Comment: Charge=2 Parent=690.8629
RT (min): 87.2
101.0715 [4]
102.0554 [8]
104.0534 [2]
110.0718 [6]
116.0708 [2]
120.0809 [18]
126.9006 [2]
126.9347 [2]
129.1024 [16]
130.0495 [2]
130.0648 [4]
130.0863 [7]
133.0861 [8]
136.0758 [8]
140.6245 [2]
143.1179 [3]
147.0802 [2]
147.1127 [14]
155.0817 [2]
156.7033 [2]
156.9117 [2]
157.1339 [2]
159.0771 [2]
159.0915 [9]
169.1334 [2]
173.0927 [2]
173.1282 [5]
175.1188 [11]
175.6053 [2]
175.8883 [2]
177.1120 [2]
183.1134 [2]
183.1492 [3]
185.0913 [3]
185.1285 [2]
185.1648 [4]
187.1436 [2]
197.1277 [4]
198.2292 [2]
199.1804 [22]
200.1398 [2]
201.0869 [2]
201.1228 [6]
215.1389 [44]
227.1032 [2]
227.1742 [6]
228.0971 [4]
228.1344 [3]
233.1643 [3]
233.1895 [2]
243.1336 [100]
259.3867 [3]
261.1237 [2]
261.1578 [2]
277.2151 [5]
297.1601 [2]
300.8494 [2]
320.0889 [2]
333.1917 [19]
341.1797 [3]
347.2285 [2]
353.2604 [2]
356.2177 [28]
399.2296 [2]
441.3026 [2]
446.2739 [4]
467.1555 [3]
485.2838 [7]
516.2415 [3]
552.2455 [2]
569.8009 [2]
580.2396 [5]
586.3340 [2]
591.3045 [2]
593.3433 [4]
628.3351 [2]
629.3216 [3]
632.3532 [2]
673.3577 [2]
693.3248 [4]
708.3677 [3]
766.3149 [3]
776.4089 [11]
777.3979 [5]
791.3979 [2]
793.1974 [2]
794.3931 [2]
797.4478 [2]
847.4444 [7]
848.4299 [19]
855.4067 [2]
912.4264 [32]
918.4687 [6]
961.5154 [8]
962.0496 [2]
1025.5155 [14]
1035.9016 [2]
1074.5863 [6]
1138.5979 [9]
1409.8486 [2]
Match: LELIGM[Oxidation]DFIWK 99%
Mods: oxidation on M6; Intensity explained: 63%; Backbone bonds with an ion: 9 of 10; Protein: Ubiquitin carboxyl-terminal hydrolase 24 (USP24, Q9UPU5); Location: 818-828; Organism: Homo sapiens; Precursor neutral mass: 1379.711 Da
Matched peaks:
| m/z | ion |
|---|---|
| 147.1127 | y1 |
| 333.1917 | y2 |
| 446.2739 | y3 |
| 593.3433 | y4 |
| 708.3677 | y5 |
| 855.4067 | y6 |
| 912.4264 | y7 |
| 1025.5155 | y8 |
| 1138.5979 | y9 |
| 569.8009 | y9^2 |
| 243.1336 | b2 |
| 356.2177 | b3 |
| 673.3577 | b6 |
| 129.1024 | y1-H2O |
| 130.0863 | y1-NH3 |
| 848.4299 | y7-CH4SO |
| 961.5154 | y8-CH4SO |
| 215.1389 | a2 |
| 199.1804 | int. LI-CO |
| 227.1742 | int. LI |
| 233.1643 | int. FI-CO |
| 261.1578 | int. FI |
| 320.0889 | int. GM[Oxidation]D |
| 467.1555 | int. GM[Oxidation]DF |
| 102.0554 | E immonium |
| 104.0534 | M immonium |
| 120.0809 | F immonium |
| 159.0915 | W immonium |

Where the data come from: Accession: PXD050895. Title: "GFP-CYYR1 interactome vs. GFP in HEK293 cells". organism=Homo sapiens. Experimental condition: strain: HEK293; material: cell lysate; extract: GFP-Trap affinity pull-down. Peptides were generated by digestion with trypsin. Fragment spectra were generated by HCD and measured on Q Exactive HF-X.